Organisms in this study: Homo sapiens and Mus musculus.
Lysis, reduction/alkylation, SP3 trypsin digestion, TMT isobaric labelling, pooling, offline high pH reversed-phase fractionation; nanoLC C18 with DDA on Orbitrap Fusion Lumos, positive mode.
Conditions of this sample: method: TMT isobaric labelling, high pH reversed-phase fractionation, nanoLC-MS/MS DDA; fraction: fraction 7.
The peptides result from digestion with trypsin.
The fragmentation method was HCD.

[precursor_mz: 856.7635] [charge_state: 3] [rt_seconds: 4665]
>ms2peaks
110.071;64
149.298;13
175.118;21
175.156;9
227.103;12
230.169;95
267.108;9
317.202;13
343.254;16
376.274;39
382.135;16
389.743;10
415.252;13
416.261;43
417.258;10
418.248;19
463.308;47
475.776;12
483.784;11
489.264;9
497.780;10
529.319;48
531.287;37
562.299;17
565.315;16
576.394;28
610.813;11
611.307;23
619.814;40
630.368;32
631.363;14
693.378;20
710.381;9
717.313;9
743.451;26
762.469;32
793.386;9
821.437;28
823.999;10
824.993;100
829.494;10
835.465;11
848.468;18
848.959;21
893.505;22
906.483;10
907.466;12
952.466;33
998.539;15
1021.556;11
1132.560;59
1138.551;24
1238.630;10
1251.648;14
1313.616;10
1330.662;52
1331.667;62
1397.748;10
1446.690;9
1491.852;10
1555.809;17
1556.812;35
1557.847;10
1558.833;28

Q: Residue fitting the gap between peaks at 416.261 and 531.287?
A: The interval measures 115.026 and matches aspartate (D), residue mass 115.027.

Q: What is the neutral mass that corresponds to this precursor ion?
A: 2567.269 Da, the result of (m/z minus 1.00728) times 3.

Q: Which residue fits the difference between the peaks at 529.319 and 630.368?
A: The peaks are 101.049 apart, matching threonine (T) with residue mass 101.048.

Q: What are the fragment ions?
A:
imm H: 110.071
y1: 175.118
whole tag: 230.169
b1: 343.254
HED internal: 382.135
y3: 416.261
b7-NH3(2+): 489.264
b7(2+): 497.780
b3: 529.319
y4: 531.287
b8(2+): 562.299
b9-H2O(2+): 610.813
b9-NH3(2+): 611.307
b9(2+): 619.814
b4: 630.368
PEIFDD internal: 717.313
b5: 743.451
y6: 793.386
y9: 1132.560
b9: 1238.630
y11-NH3: 1313.616
y11: 1330.662
y11 isotope: 1331.667

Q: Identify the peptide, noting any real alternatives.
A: [+229.1629]-LADTLNHEDPTPEIFDDIQR
Conf.: 0.99

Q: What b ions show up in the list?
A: b1, b3, b4, b5, b7, b8 and b9.

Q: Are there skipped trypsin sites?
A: It has none.

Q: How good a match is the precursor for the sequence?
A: The theoretical value, m/z 856.7642, yields a relative error of -0.8 ppm.

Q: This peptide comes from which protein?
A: Sorting nexin-13 (SNX13, Q9Y5W8, Homo sapiens), residues 468 to 487 (not unique: other genes encoding it, 1).